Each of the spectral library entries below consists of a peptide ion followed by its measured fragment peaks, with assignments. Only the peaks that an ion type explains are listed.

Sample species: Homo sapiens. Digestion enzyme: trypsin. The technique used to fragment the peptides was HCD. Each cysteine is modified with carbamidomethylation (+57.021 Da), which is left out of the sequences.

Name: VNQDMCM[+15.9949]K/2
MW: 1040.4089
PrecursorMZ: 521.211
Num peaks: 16
129.101 50 y1-18
147.111 23 y1
186.122 29 a2
197.091 54 b2-17
214.118 68 b2
294.148 15 y2
414.657 15 y6^2
454.182 38 y3
585.214 60 y4
636.245 49 y5-64
700.246 100 y5
811.287 37 y6-17
828.304 92 y6
878.346 38 y7-64
925.316 35 y7-17
942.340 94 y7
Certainty: very strong, 98%

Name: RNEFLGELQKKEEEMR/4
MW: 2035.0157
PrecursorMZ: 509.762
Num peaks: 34
101.072 7 imm Q
102.055 15 imm E
112.087 4 imm R-17
120.081 100 imm F
143.118 4 internal LG-28
158.093 5 y1-17
159.077 9 internal GE-28
171.113 5 internal LG
175.119 16 y1
187.072 11 internal GE
242.150 11 internal LQ
271.151 8 b2
300.155 8 internal LGE
306.159 23 y2
372.199 18 a3
400.194 85 b3
435.202 8 y3
475.243 7 y7^2
519.267 15 a4
530.269 9 y8-18^2
530.762 17 y8-17^2
539.272 4 y8^2
547.262 67 b4
564.239 12 y4
595.814 11 y9^2
680.336 8 y11-17^2
688.845 34 y11^2
693.286 22 y5
717.368 8 b6
745.391 7 y12^2
821.381 30 y6
846.409 6 b7
949.474 21 y7
1077.526 4 y8
Certainty: very strong, 99%

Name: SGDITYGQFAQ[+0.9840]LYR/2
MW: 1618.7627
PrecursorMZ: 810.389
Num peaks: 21
145.061 9 b2
175.119 32 y1
197.128 7 internal IT-18
215.139 9 internal IT
260.087 76 b3
286.138 8 internal GDI
338.181 10 y2
345.179 23 a4
373.175 8 b4
451.268 11 y3
474.217 15 b5
580.310 9 y4
619.270 7 b6-18
651.348 17 y5
798.414 25 y6
926.471 16 y7
983.492 100 y8
1129.529 6 y9-17
1146.555 72 y9
1230.577 6 y10-17
1247.603 80 y10
Certainty: very strong, 99%

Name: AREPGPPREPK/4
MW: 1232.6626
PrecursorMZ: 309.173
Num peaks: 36
127.087 23 internal PG-28
129.102 21 y1-18
130.087 4 y1-17
147.112 13 y1
155.082 11 internal PG
179.098 4 b3^2
211.119 66 b2-17
226.156 11 y2-18
227.624 15 b4^2
228.146 43 b2
241.810 13 y6^3
244.166 72 y2
254.161 17 internal PR
293.169 11 y8^3
304.678 4 y5-18^2
313.685 65 y5^2
329.194 36 a3
339.178 9 b3-18
351.216 4 internal PPR
353.206 12 y6-18^2
357.188 91 b3
362.211 100 y6^2
383.205 45 internal REP
390.723 43 y7^2
439.251 20 y8^2
480.257 29 internal PPRE
483.270 4 a5
493.252 55 b5-18
511.262 32 b5
529.314 8 y4
608.352 19 y5-18
609.342 15 y5-17
626.363 96 y5
634.333 4 internal PGPPRE
723.417 4 y6
780.441 7 y7
Certainty: very strong, 99%

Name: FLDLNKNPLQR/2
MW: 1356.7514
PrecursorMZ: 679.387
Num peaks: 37
120.082 50 imm F
175.120 22 y1
200.140 6 internal LN-28
201.125 13 internal LD-28
228.136 25 internal LN
229.119 12 internal LD
233.166 79 a2
243.146 9 internal NK
261.161 29 b2
303.179 13 y2
343.163 69 internal DLN
376.189 88 b3
435.253 8 y7^2
453.248 6 internal NPLQ
461.280 9 a4
483.283 6 y8-17^2
489.272 8 b4
491.797 25 y8^2
496.290 7 y4-17
513.318 100 y4
540.799 6 y9-17^2
549.310 49 y9^2
585.301 7 b5-18
597.341 6 y10-17^2
603.318 6 b5
605.852 27 y10^2
610.335 9 y5-17
627.361 99 y5
670.381 8 precursor-18^2
670.876 32 precursor-17^2
755.458 59 y6
845.458 14 b7
852.478 10 y7-17
869.500 84 y7
982.583 27 y8
1080.587 17 y9-17
1097.612 76 y9
Certainty: very strong, 99%